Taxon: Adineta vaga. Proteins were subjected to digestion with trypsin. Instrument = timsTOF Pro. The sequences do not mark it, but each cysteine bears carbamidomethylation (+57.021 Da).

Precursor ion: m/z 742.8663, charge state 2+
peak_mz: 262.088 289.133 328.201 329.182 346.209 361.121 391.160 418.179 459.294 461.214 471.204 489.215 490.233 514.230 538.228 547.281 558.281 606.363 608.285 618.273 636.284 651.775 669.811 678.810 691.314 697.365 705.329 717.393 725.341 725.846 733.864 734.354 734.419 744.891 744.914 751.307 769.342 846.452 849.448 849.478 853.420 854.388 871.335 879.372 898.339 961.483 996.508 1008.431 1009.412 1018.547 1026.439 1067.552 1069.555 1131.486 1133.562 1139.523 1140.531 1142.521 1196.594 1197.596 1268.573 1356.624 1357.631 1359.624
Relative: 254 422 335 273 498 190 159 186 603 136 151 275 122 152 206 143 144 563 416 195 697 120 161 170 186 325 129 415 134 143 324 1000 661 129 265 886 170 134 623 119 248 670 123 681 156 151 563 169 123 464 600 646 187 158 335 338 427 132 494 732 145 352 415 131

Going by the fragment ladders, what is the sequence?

From precursor m/z 742.8663 and charge 2+, the neutral mass comes to 1483.718 Da.

In the y series, reading runs from the C-terminus and begins at water plus a proton (19.018):
y? 346.209: +327.191 = a gap of unknown composition
y? 459.294: +113.085 = L/I
y? 606.363: +147.069 = F
y? 734.419: +128.056 = Q
y? 849.448: +115.029 = D
y? 996.508: +147.060 = F
y? 1067.552: +71.044 = A
y? 1196.594: +129.042 = E
y? 1356.624: +160.030 = C(+57.02)
Spacing between the final y ion and MH+: 128.10 = K

Reading from the N-terminal end, the b series starts at a proton (1.007):
b2 289.133: +288.126 = tentatively C(+57.02) + K, order unknown
b3 418.179: +129.046 = E
b4 489.215: +71.036 = A
b5 636.284: +147.069 = F
b6 751.307: +115.023 = D
b7 879.372: +128.065 = Q
b8 1026.439: +147.067 = F
b9 1139.523: +113.084 = L/I
Step from the final b ion to the whole peptide (MH+ - H2O): 327.19 = a gap of unknown composition

These singly charged ions give only part of the sequence: KCEAFDQFL{327.191}. Mass does not tell L from I, so L stands for either.

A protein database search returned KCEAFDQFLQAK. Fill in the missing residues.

327.191 Da is QAK, whose residues add up to 327.191.
Peptide mass: 1483.713 Da (calculated).

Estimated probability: 0.99
Peak identities: 346.209 = y3, 459.294 = y4, 606.363 = y5, 734.419 = y6, 849.448 = y7, 996.508 = y8, 1067.552 = y9, 1196.594 = y10, 1356.624 = y11, 678.810 = y11^2+, 289.133 = b2, 418.179 = b3, 489.215 = b4, 636.284 = b5, 751.307 = b6, 879.372 = b7, 1026.439 = b8, 1139.523 = b9, 669.811 = b11^2+, 328.201 = y3-18, 329.182 = y3-17, 717.393 = y6-17, 471.204 = b4-18, 618.273 = b5-18, 1008.431 = b8-18, 1009.412 = b8-17, 608.285 = a5, 733.864 = precursor-18^2+, 734.354 = precursor-17^2+, 361.121 = int(CEA), 391.160 = int(FDQ), 538.228 = int(FDQF), 1140.531 = b9 isotope, 1357.631 = y11 isotope